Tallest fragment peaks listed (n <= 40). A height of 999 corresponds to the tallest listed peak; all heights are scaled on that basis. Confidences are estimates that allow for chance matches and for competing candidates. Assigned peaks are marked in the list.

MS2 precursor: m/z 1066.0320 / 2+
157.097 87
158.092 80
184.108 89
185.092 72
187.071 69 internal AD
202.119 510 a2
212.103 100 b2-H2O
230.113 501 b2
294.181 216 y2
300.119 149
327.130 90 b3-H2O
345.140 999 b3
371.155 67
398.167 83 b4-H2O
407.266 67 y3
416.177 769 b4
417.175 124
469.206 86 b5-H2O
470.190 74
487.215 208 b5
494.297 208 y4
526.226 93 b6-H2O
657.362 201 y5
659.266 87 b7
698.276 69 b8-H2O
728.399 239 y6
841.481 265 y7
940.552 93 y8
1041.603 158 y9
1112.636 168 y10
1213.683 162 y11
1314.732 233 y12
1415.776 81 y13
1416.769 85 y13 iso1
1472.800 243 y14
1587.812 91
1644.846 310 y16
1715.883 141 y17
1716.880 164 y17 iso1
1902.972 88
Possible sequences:
1. (+57.02)-TADAAGDGTTTATVLAYSIFK (confidence 0.40)
Precursor neutral mass: 2130.049 Da

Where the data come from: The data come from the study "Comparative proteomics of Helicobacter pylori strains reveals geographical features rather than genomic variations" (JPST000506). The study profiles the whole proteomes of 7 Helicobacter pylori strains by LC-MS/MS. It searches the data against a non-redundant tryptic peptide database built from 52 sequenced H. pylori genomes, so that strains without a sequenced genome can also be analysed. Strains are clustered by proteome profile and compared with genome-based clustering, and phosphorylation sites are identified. Cleavage enzyme: trypsin.